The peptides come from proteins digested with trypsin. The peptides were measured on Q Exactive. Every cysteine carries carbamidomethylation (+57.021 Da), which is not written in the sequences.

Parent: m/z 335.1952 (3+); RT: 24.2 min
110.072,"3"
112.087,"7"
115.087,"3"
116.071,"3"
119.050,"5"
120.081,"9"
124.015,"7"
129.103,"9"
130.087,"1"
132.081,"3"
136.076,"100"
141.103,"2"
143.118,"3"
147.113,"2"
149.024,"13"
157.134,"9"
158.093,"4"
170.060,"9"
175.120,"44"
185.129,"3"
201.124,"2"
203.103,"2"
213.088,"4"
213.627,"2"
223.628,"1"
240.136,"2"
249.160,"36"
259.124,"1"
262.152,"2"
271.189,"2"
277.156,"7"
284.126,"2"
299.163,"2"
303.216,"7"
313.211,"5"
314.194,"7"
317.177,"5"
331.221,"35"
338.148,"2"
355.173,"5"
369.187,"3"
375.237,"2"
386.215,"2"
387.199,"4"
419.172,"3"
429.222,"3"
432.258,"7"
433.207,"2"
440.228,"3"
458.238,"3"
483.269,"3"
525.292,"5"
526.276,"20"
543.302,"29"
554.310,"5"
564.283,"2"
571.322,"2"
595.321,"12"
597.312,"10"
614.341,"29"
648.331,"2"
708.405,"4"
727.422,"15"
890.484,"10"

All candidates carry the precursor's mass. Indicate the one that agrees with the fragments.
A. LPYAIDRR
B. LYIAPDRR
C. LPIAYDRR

B, LYIAPDRR. How many b and y ions does each candidate match? 4 for A, 8 for B and 4 for C.

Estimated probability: 0.99
What each peak is: imm. R-17 at 112.09, imm. Y at 136.08, int(IA-28) at 157.13, y1-17 at 158.09, y1 at 175.12, int(IA) at 185.13, int(PD) at 213.09, y3^2+ at 223.63, a2 at 249.16, b2 at 277.16, int(APD) at 284.13, y5-17^2+ at 299.16, y2-18 at 313.21, y2-17 at 314.19, y2 at 331.22, int(PDR) at 369.19, y3-17 at 429.22, int(APDR) at 440.23, y4-18 at 525.29, y4-17 at 526.28, y4 at 543.30, y5-17 at 597.31, y5 at 614.34, y6 at 727.42, y7 at 890.48